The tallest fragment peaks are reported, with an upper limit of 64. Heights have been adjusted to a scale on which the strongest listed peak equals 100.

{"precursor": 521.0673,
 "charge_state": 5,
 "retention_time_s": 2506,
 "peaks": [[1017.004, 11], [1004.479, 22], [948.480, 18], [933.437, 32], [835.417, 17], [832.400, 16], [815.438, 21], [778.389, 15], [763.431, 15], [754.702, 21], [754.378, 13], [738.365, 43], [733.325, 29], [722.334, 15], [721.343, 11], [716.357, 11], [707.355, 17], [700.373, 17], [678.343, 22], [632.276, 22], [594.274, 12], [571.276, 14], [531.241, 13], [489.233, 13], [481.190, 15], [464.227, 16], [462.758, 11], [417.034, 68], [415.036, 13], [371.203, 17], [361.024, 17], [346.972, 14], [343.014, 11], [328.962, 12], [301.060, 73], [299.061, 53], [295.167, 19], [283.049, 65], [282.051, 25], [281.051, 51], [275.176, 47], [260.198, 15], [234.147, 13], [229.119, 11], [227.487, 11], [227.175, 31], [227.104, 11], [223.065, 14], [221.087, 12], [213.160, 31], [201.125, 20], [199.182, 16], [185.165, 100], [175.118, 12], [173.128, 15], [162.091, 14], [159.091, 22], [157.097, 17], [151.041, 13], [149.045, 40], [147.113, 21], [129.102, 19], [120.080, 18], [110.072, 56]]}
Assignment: IVGAPMHDLLLWNHATVTTC[Carbamidomethyl]HSK - confident, 99%
Modified residues: carbamidomethylation on C20 | Bond coverage: 15 of 22
Assigned peaks: 110.072 imm(H); 129.102 y1-H2O; 147.113 y1; 159.091 imm(W); 185.165 a2; 213.160 b2; 234.147 y2; 371.203 y3; 481.190 int. PMHD; 531.241 y4; 571.276 y10(2+); 594.274 int. PMHDL; 632.276 y5; 678.343 y17(3+); 707.355 int. PMHDLL; 721.343 y12(2+); 733.325 y6; 754.378 y19(3+); 832.400 y7; 933.437 y8; 948.480 y16(2+); 1004.479 y9; 1017.004 y17(2+)

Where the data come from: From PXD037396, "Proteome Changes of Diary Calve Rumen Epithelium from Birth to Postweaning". Sample from Bos taurus. Sample conditions: strain: Holstein; material: rumen epithelium. Proteins were digested with trypsin. Instrument: Q Exactive HF, HCD.